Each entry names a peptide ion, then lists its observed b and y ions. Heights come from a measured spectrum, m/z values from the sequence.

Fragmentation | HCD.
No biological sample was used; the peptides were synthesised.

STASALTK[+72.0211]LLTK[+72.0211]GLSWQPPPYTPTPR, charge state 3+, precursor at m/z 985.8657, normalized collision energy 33
[175.119,72] y1
[272.172,23] y2
[416.222,46] y7++
[418.193,30] b5
[464.748,211] y8++
[470.272,71] y4
[513.274,252] y9++
[571.320,61] y5
[831.436,151] y7
[832.441,84] b8
[928.489,201] y8
[945.525,45] b9
[1025.542,999] y9
[1058.609,21] b10
[1153.600,108] y10
[1339.679,40] y11
[1426.711,68] y12
[1596.817,24] y14

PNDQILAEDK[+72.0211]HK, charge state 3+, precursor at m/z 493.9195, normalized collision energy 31
[147.113,339] y1
[212.103,208] b2
[242.648,89] y3++
[284.172,300] y2
[300.161,170] y4++
[327.130,295] b3
[364.682,68] y5++
[400.201,285] y6++
[455.188,999] b4
[456.743,131] y7++
[484.288,286] y3
[513.285,26] y8++
[568.273,832] b5
[577.314,34] y9++
[599.315,293] y4
[634.828,82] y10++
[681.357,114] b6
[691.849,73] y11++
[728.357,358] y5
[752.394,26] b7
[799.394,942] y6
[881.436,26] b8
[912.479,352] y7
[996.463,10] b9
[1025.563,104] y8
[1196.579,12] b10

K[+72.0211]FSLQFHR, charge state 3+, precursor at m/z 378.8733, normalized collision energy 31
[156.593,86] y2++
[175.119,699] y1
[230.127,94] y3++
[294.156,208] y4++
[312.178,397] y2
[348.192,512] b2
[350.698,131] y5++
[394.214,326] y6++
[435.224,355] b3
[459.246,999] y3
[467.748,204] y7++
[480.751,6] b7++
[548.308,67] b4
[587.305,405] y4
[676.366,32] b5
[700.389,97] y5
[787.421,111] y6
[823.435,5] b6

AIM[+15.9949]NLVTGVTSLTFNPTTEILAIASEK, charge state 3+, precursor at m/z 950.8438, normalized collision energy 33
[147.113,109] y1
[185.128,164] b2
[276.155,63] y2
[332.164,208] b3
[363.187,249] y3
[434.225,448] y4
[446.207,214] b4
[547.309,248] y5
[559.291,454] b5
[618.346,328] y6
[636.856,101] y12++
[658.359,219] b6
[731.430,352] y7
[759.407,111] b7
[816.428,153] b8
[844.514,157] y8
[915.497,219] b9
[973.556,139] y9
[1016.544,59] b10
[1074.604,255] y10
[1175.652,184] y11
[1272.705,999] y12
[1317.708,34] b13
[1386.747,247] y13
[1533.816,121] y14
[1634.864,91] y15

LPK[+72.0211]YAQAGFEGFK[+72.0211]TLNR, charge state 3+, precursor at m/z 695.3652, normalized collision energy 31
[175.119,383] y1
[211.144,69] b2
[289.162,338] y2
[323.184,101] b5++
[352.208,135] y5++
[387.213,200] b6++
[402.246,293] y3
[411.260,95] b3
[422.732,168] b7++
[425.743,106] y6++
[451.243,124] b8++
[454.253,63] y7++
[503.294,801] y4
[518.775,8] y8++
[524.777,28] b9++
[574.324,246] b4
[589.298,46] b10++
[592.309,42] y9++
[645.361,215] b5
[656.338,4] y11++
[691.343,21] b12++
[703.410,739] y5
[773.419,241] b6
[837.418,12] y14++
[841.925,3] b14++
[844.456,279] b7
[850.478,293] y6
[901.478,506] b8
[907.500,999] y7
[955.488,25] b16++
[1036.542,321] y8
[1048.546,144] b9
[1177.589,15] b10
[1183.611,40] y9
[1234.610,52] b11
[1240.632,43] y10
[1439.728,12] y12

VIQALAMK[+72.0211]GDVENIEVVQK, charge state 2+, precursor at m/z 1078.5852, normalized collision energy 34
[147.113,266] y1
[213.160,284] b2
[275.171,278] y2
[341.218,999] b3
[374.240,492] y3
[412.255,997] b4
[473.308,393] y4
[525.340,210] b5
[596.377,395] b6
[602.351,454] y5
[715.435,495] y6
[727.417,80] b7
[829.478,218] y7
[927.533,81] b8
[958.520,161] y8
[1057.589,125] y9
[1172.616,142] y10
[1229.637,848] y11
[1429.753,359] y12
[1441.736,52] b13
[1560.794,281] y13
[1631.831,304] y14
[1744.915,69] y15
[1815.952,60] y16

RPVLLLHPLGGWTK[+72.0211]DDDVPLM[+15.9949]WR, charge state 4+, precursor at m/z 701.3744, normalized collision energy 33
[175.119,117] y1
[254.161,26] b2
[359.689,446] y5++
[361.198,67] y2
[409.223,17] y6++
[415.274,133] b7++
[466.314,37] b4
[508.234,95] y3
[520.342,60] b9++
[548.853,84] b10++
[577.364,175] b11++
[579.398,66] b5
[621.318,98] y4
[670.404,127] b12++
[692.482,172] b6
[718.370,999] y5
[720.927,295] b13++
[817.423,75] y20+++
[817.439,75] y6
[820.985,83] b14++
[829.541,592] b7
[932.466,54] y7
[936.012,40] b16++
[938.949,33] y15++
[993.526,455] b17++
[1039.677,73] b9
[1096.699,46] b10
[1153.720,26] b11
[1162.520,76] y9
[1440.847,35] b13

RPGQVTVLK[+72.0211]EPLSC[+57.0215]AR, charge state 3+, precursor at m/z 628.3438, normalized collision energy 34
[175.119,466] y1
[246.156,64] y2
[254.161,69] b2
[311.183,159] b3
[320.182,106] b6++
[369.716,27] b7++
[426.259,51] b8++
[439.241,70] b4
[516.761,30] y8++
[526.317,112] b9++
[538.310,132] b5
[639.357,249] b6
[639.364,249] b11++
[738.426,639] b7
[739.422,338] b13++
[851.510,999] b8
[1051.626,312] b9
[1180.668,575] b10

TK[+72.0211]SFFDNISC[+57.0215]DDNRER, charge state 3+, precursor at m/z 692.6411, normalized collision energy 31
[175.119,987] y1
[287.656,203] y4++
[302.171,999] b2
[304.162,31] y2
[342.174,65] b5++
[345.170,276] y5++
[389.203,772] b3
[399.687,51] b6++
[574.306,678] y4
[639.778,225] y10++
[683.340,216] b5
[689.333,111] y5
[798.367,35] b6
[912.410,67] b7
[1025.494,23] b8

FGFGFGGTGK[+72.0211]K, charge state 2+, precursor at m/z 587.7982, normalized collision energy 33
[147.113,107] y1
[205.097,452] b2
[347.229,120] y2
[352.166,76] b3
[383.708,48] y7++
[404.250,199] y3
[409.187,105] b4
[412.219,6] y8++
[485.753,30] y9++
[505.298,107] y4
[514.264,4] y10++
[556.255,5] b5
[562.320,199] y5
[619.341,923] y6
[766.409,419] y7
[823.431,999] y8
[828.367,7] b9
[970.499,225] y9
[1027.521,406] y10